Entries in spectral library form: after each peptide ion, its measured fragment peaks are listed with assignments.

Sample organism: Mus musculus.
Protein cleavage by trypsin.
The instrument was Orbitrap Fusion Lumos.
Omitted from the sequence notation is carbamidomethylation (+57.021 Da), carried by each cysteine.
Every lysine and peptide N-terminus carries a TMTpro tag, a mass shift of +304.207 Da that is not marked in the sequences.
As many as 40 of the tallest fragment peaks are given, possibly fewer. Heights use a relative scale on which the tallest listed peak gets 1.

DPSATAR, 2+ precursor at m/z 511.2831
158.092, 0.040 y1-NH3
175.119, 0.139 y1
229.129, 0.026 y2-NH3
230.170, 0.026
238.118, 0.025 PSA-H2O internal
246.156, 0.017 y2
256.129, 0.024 PSA internal
303.177, 0.028
305.214, 0.019 cleaved tag
330.177, 0.021 y3-NH3
339.166, 0.019
348.256, 0.013
357.176, 0.028 PSAT internal
410.203, 0.020
418.240, 0.014 y4
420.241, 0.177 b1
428.213, 0.018 PSATA internal
451.319, 0.018
518.325, 0.013
542.292, 0.021
558.298, 0.041
572.314, 0.012
584.314, 0.061 y6-H2O
585.298, 0.056 y6-NH3
586.314, 0.022 b3-H2O
589.361, 0.015
602.324, 1.000 y6
604.325, 0.036 b3
647.367, 0.012 a4
675.362, 0.040 b4
677.413, 0.012
758.399, 0.014 b5-H2O
776.411, 0.016 b5
848.419, 0.014
849.419, 0.024
861.431, 0.031
862.428, 0.037
863.438, 0.039
864.439, 0.148
866.443, 0.191
Match confidence: very high

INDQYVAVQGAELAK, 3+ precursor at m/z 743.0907
110.071, 0.070
120.080, 0.048
136.075, 0.366 imm(Y)
171.112, 0.041 VA internal
230.169, 0.211
232.176, 0.056
305.214, 0.197 cleaved tag
323.224, 0.083
388.287, 0.058
390.303, 0.106 a1
418.297, 0.350 b1
451.319, 0.703 y1
475.319, 0.058
522.356, 0.420 y2
531.381, 0.043
532.340, 0.145 b2
548.371, 0.121
551.391, 0.038
555.356, 0.048
635.440, 0.158 y3
646.407, 0.054
647.367, 0.307 b3
647.412, 0.163
664.393, 0.150
746.478, 0.070 y4-H2O
753.409, 0.054
764.482, 0.094 y4
775.425, 1.000 b4
810.429, 0.132
835.518, 0.068 y5
892.540, 0.112 y6
910.493, 0.118 a5
938.488, 0.897 b5
1006.549, 0.044
1037.556, 0.365 b6
1108.592, 0.383 b7
1207.661, 0.101 b8
1328.819, 0.213
1329.707, 0.054
1392.742, 0.077 b10
Match confidence: very high